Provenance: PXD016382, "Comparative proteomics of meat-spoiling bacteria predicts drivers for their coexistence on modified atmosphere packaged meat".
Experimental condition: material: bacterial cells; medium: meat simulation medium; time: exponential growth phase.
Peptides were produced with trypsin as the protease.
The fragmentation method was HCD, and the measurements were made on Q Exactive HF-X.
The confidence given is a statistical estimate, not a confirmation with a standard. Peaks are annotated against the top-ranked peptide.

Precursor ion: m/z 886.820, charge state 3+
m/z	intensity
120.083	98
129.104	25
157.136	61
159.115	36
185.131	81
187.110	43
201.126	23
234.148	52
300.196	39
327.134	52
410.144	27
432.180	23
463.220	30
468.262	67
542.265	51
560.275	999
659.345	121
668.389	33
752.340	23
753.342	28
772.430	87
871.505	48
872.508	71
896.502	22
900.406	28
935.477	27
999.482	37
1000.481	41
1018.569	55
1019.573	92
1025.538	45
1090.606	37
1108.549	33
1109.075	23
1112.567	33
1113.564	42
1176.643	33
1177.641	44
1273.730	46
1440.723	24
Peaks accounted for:
129.104,y1-H2O
159.115,a2
187.110,b2
234.148,y2
300.196,b3
468.262,y4
896.502,y8
1025.538,y9
Leading candidate: SVLAAIDTYKELGATVEEVSLPHSK isolated at M+1 (60%)
Measured neutral mass: 2657.438 Da (M+1 peak)